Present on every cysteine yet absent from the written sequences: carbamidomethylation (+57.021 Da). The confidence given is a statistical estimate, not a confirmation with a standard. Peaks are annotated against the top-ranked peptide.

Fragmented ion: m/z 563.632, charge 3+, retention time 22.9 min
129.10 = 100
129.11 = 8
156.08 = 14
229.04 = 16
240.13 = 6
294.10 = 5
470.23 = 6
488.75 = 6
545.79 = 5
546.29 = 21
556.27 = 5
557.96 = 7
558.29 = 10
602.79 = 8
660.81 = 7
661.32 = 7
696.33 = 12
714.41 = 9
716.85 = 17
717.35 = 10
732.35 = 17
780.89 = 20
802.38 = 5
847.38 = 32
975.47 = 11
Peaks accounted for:
546.29 → y4
661.32 → y5
732.35 → y6
847.38 → y7
975.47 → y8
602.79 → y11^2+
716.85 → y13^2+
780.89 → y14^2+
129.10 → b2^2+
714.41 → b7
557.96 → precursor-NH3^3+
129.11 → imm(R)
558.29 → precursor-NH3^3+ isotope
Match: KKLDSAAKDADERIE (prob. 99%)
Molecular formula: C70H121N21O27
Calculated mass: 1687.8741 Da
Matched intensity: 73%
Observed mass: 1687.874 Da
Residues whose order the peaks leave open: L3-D4, S5-A7, E12-E15

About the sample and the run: The sample was obtained from Homo sapiens. Recorded for this sample: material: frontal cortex; clinical group: Alzheimer's disease. The peptides result from digestion with Lys-N. Instrument: Orbitrap Eclipse, HCD.